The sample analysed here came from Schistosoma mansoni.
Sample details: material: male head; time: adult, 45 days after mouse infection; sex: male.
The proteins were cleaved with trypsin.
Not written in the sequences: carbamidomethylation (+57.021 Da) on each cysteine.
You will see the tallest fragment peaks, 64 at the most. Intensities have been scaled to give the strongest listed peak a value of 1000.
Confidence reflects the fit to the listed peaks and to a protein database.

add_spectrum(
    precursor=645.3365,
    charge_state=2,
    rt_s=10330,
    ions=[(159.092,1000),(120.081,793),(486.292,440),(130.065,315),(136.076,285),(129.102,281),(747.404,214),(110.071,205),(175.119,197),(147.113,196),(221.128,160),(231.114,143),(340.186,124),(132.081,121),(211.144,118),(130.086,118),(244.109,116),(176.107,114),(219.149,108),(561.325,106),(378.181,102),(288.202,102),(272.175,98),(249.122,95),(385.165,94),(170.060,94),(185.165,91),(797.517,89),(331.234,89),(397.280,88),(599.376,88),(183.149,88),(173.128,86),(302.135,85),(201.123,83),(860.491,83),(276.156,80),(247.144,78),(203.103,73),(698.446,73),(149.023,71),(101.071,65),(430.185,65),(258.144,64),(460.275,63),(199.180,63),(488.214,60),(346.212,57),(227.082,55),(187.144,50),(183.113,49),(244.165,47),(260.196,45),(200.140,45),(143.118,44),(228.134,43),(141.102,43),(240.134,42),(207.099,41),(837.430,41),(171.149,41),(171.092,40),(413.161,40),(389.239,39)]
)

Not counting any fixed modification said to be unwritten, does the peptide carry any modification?
No reportable modification.

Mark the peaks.
147.113 → y1
260.196 → y2
331.234 → y3
460.275 → y4
561.325 → y5
747.404 → y6
860.491 → y7
244.109 → b2
430.185 → b3
129.102 → y1-H2O
130.086 → y1-NH3
302.135 → int TEA
488.214 → int WTEA
159.092 → immonium W

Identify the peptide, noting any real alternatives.
#1 WGWIWTEALK 0.99